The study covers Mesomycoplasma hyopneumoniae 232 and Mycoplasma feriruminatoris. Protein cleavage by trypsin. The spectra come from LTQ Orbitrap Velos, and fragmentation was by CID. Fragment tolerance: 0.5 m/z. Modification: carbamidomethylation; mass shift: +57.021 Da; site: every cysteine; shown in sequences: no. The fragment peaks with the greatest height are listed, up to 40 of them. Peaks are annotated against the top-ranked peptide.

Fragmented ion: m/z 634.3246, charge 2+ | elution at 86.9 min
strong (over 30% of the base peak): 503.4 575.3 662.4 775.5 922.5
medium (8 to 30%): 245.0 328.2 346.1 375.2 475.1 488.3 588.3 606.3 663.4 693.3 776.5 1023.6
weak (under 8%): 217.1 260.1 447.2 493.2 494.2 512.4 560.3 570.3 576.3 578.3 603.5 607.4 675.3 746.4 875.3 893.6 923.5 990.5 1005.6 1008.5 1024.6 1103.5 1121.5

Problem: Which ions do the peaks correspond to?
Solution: 260.1 (y2 +LK), 375.2 (y3 +D), 488.3 (y4 +I), 575.3 (y5 +S), 662.4 (y6 +S), 775.5 (y7 +L), 922.5 (y8 +F), 1023.6 (y9 +T), 512.4 (y9^2), 245.0 (b2 +DE), 346.1 (b3 +T), 493.2 (b4 +F), 606.3 (b5 +L), 693.3 (b6 +S), 893.6 (b8 +SI), 1008.5 (b9 +D), 1121.5 (b10 +L), 1005.6 (y9-18), 503.4 (y9-18^2), 328.2 (b3-18), 475.1 (b4-18), 588.3 (b5-18), 675.3 (b6-18), 875.3 (b8-18), 990.5 (b9-18), 1103.5 (b10-18), 217.1 (a2), 578.3 (a5), 576.3 (y5+i), 607.4 (b5+i), 663.4 (y6+i), 776.5 (y7+i), 923.5 (y8+i), 1024.6 (y9+i)

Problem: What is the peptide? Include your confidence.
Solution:
1. DETFLSSIDLK [99%]

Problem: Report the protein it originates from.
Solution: Uncharacterized protein (mhp493, Q600G2, Mesomycoplasma hyopneumoniae), residues 295 to 305.

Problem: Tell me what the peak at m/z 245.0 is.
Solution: The peak at m/z 245.0 is assigned to b2, which represents the first 2 residues (DE), charge 1+.

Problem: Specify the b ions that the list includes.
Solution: b2, b3, b4, b5, b6, b8, b9 and b10.